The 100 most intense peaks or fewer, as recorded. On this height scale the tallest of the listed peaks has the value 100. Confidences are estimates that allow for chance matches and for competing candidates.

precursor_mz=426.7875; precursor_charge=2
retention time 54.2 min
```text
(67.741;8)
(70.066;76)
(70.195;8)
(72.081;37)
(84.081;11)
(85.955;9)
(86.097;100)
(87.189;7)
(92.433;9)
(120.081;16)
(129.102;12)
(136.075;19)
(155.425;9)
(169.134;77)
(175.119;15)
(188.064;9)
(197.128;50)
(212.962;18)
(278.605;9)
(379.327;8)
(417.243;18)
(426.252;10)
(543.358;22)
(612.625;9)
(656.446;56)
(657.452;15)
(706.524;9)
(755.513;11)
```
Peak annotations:
175.12,y1 +R
543.36,y5
656.45,y6 +L
755.51,y7 +V
197.13,b2 +PV
169.13,a2
70.07,imm(P)
72.08,imm(V)
86.10,imm(L/I)
657.45,y6 isotope
Candidates, best first:
#1 PVLAALLR, probability 98%
PTMs: none
Monoisotopic mass: 851.5593 Da
Precursor mass error: +1.4 ppm
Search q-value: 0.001
Taxon: Bos taurus
Precursor neutral mass: 851.560 Da
Stretches of unproven order: A4-L7

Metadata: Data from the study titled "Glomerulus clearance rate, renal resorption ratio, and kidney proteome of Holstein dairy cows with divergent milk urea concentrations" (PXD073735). The sample was sourced from Bos taurus. Proteins were subjected to digestion with trypsin. Mass spectrometer: Q Exactive HF.